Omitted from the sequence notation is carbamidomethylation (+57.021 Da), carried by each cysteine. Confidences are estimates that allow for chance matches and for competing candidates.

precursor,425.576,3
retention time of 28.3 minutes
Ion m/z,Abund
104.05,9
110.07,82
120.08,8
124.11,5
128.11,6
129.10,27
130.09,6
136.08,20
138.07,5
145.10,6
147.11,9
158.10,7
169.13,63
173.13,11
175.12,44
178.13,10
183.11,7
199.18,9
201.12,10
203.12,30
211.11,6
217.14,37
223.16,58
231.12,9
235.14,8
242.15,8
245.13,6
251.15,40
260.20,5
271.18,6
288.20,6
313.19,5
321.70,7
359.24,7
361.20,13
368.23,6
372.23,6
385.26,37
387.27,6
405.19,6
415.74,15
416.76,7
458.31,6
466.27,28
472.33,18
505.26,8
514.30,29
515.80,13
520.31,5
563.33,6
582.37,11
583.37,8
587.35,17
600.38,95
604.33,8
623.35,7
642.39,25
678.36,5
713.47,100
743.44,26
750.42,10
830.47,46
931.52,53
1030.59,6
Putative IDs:
#1 LMVTSTKEPIR - high, 99%
PTMs: none
Matched intensity: 34%
Species: Toxoplasma gondii
Measured neutral mass: 1273.706 Da
Ions assigned: 931.52 y8, 830.47 y7, 175.12 y1, 385.26 y3, 217.14 a2, 514.30 y4, 466.27 y8 2+, 743.44 y6, 642.39 y5, 415.74 y7 2+, 515.80 y9 2+, 104.05 M immonium, 321.70 y5 2+, 372.23 y6 2+, 368.23 y3-NH3, 271.18 y2-NH3, 245.13 b2, 288.20 y2, 1030.59 y9, 313.19 y5-NH3 2+

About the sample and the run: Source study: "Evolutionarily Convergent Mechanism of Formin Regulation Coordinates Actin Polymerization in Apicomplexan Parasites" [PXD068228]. Organism(s): Toxoplasma gondii ME49. Digestion protease: trypsin. Data acquired on Orbitrap Eclipse.